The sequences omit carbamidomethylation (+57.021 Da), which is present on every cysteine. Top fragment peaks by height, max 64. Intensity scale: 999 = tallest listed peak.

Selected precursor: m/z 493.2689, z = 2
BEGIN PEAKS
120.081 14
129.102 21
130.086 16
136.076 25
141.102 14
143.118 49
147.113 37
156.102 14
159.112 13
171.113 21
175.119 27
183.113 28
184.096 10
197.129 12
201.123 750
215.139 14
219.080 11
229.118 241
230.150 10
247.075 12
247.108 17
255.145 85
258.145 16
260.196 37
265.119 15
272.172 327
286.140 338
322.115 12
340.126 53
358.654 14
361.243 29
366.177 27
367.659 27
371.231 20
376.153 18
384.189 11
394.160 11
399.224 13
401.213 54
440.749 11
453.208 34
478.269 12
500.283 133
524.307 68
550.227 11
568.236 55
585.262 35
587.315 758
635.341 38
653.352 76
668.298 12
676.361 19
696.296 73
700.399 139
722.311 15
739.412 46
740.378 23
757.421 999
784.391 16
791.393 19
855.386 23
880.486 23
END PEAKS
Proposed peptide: DLGLSVEPR
Reliability: 99%
Other contenders: none
Modified residues: none
Mass error: -0.8 ppm
Matched intensity: 79%
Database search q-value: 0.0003
From protein: Tripeptidyl-peptidase 2 (LOC113501996, A0A7E5WG84)
Protein positions: 625-633
Observed mass: 984.523 Da
Order not shown by the fragments: D1-L2
Matched peaks:
757.421,y7
587.315,y5
201.123,a2
286.140,b3
272.172,y2
229.118,b2
700.399,y6
500.283,y4
255.145,y2-NH3
401.213,y3
143.118,internal-LG-CO
739.412,y7-H2O
175.119,y1
171.113,internal-LG
371.231,a4
258.145,a3
399.224,b4
384.189,y3-NH3

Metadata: The study's record names Spodoptera frugiperda and Trichoplusia ni. Sample conditions: strain: High Five; material: cells; extract: tryptic peptides, high pH reversed-phase prefractionated; method: MaxQuant Andromeda peak list, HCD FTMS. For digestion, trypsin was used. Charge deconvolution was applied to those fragments whose charge was readable.